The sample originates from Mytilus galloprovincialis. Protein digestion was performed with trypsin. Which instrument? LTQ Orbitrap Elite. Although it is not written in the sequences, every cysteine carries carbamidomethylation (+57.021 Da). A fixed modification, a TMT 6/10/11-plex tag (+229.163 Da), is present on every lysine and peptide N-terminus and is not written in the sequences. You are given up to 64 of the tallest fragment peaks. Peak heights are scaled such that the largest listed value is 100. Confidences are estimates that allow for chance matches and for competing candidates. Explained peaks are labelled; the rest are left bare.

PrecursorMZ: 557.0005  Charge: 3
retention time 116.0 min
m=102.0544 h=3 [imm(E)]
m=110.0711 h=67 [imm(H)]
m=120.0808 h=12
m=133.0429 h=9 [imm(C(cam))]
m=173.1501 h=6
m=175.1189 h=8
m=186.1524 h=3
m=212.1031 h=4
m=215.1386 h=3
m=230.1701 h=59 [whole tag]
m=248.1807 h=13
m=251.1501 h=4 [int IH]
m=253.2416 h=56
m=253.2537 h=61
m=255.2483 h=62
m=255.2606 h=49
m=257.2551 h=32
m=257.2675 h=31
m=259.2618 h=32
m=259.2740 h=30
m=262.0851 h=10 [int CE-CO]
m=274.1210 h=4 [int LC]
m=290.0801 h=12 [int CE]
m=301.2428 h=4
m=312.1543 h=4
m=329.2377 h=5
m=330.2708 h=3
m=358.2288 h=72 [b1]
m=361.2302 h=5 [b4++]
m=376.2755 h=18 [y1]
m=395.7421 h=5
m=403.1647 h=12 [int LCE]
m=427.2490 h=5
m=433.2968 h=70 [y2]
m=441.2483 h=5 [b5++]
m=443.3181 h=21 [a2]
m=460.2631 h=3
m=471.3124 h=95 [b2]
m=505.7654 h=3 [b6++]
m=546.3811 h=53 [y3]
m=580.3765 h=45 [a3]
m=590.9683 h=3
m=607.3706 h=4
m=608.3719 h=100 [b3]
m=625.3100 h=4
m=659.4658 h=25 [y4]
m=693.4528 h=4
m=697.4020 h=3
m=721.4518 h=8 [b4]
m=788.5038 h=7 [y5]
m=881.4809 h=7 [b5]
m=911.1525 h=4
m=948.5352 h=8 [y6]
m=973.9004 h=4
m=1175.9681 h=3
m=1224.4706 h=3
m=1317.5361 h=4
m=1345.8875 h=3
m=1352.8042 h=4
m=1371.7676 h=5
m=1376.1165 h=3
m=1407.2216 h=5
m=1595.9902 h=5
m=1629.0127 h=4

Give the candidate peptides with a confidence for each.
QIHLCEIIGK (firm)

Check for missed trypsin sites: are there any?
Missed cleavages: none.